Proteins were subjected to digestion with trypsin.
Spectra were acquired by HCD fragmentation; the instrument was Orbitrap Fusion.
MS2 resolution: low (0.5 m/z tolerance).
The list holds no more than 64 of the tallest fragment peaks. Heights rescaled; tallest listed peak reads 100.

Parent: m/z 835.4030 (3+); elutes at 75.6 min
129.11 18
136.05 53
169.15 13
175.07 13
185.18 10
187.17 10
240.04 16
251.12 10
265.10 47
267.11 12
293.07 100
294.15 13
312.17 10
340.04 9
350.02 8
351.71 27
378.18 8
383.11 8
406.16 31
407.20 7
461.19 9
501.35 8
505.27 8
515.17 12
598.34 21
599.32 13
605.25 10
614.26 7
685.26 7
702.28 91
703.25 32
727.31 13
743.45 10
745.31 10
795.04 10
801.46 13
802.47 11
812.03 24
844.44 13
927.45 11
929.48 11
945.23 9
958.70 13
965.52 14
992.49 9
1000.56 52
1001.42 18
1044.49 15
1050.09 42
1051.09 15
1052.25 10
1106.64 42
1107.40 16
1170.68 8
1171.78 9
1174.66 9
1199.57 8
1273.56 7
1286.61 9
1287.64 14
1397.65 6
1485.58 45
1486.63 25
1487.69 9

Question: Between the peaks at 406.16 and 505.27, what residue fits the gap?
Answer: The spacing of 99.11 matches valine (V), whose residue mass is 99.07.

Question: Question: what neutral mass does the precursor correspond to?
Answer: 2503.187 Da [(m/z − 1.00728) × 3].

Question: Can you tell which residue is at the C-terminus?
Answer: That is arginine (R).

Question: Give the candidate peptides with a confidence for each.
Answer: YEIVFMVHPDQSEQVPGMIER
Reliability: very high, 99%

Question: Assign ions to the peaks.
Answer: 136.05 (Y immonium), 175.07 (y1+), 265.10 (a2+), 293.07 (b2+), 351.71 (y6++), 378.18 (a3+), 406.16 (b3+), 407.20 (b3+ 13C), 505.27 (b4+), 605.25 (y5+), 685.26 (y6-NH3+), 702.28 (y6+), 703.25 (y6+ 13C), 743.45 (y13++), 801.46 (y7+), 812.03 (y14++), 929.48 (y8+), 1000.56 (y17++), 1044.49 (b18++), 1050.09 (y18++), 1106.64 (y19++), 1273.56 (y11+), 1485.58 (y13+), 1486.63 (y13+ 13C)

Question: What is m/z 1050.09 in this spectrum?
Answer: The identity of the m/z 1050.09 peak is y18++: the last 18 residues (VFMVHPDQSEQVPGMIER), charge 2+.

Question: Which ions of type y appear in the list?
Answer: y1, y5, y6, y7, y8, y11, y13, y14, y17, y18 and y19.

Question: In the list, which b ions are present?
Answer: b2, b3, b4 and b18.